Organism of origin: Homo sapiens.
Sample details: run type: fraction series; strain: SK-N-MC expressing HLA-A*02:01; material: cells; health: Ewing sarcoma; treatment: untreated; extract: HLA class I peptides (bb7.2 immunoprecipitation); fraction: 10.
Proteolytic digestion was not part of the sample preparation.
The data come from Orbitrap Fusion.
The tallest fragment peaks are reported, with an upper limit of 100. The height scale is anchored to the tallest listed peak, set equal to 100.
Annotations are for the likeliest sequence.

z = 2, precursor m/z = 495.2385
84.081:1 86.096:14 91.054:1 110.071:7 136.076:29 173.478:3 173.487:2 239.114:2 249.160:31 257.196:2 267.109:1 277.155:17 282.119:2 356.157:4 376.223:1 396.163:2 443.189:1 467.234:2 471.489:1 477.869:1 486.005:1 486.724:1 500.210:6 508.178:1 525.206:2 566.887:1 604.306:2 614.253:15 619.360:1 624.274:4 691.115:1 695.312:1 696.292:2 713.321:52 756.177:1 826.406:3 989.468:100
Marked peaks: 989.468 is p | 713.321 is y7 | 249.160 is a2 | 136.076 is immonium Y | 277.155 is b2 | 614.253 is y6 | 86.096 is immonium L/I | 110.071 is immonium H | 500.210 is y5 | 356.157 is y3 | 826.406 is y8 | 282.119 is int GSH | 239.114 is int HE-CO | 396.163 is int NGSH | 696.292 is y7-NH3 | 267.109 is int HE | 695.312 is y7-H2O | 486.724 is p-NH3^2 | 443.189 is y4 | 376.223 is b3
Top candidate: YIVNGSHEA 99%
Calculated monoisotopic mass: 988.4614 Da | Share of listed intensity explained: 91% | Cleavages seen: 6 of 8 | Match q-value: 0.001 | Protein: Eukaryotic translation initiation factor 5 (EIF5, P55010) | Organism: Homo sapiens | Measured neutral mass: 988.462 Da